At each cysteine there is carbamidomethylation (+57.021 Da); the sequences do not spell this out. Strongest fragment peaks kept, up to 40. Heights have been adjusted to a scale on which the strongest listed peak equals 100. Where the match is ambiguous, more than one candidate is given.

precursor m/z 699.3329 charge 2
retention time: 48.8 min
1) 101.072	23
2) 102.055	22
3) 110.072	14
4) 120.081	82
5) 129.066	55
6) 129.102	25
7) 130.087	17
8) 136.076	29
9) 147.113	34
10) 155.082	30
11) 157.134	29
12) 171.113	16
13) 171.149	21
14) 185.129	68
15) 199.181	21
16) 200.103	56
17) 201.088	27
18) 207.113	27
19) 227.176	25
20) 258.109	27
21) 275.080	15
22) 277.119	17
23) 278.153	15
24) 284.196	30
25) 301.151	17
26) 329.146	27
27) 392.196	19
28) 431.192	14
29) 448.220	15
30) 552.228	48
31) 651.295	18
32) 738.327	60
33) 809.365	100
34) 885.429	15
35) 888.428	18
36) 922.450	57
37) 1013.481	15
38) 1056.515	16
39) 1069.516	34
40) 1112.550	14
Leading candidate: AGAEFLASVCNMK
Chance of being right: 0.99
Other contenders: none close
Modified residues: only the fixed ones
Calculated mass: 1396.6479 Da
Explained intensity: 74%
Cleavages seen: 11 of 12
Neutral mass: 1396.651 Da
Order not fixed by the main ion series: A1-G2
Peak annotations: a_2 = 101.072; imm E = 102.055; imm F = 120.081; b_2 = 129.066; y_1-H2O = 129.102; y_1-NH3 = 130.087; y_1 = 147.113; internal LA-CO = 157.134; internal LA = 185.129; b_3 = 200.103; internal AE = 201.088; internal GAE = 258.109; internal CN = 275.080; internal EF = 277.119; y_2 = 278.153; a_4 = 301.151; b_4 = 329.146; y_3 = 392.196; y_4 = 552.228; y_5 = 651.295; y_6 = 738.327; y_7 = 809.365; y_8 = 922.450; y_9 = 1069.516

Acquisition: Cleaved with trypsin. Fragmentation was carried out by HCD.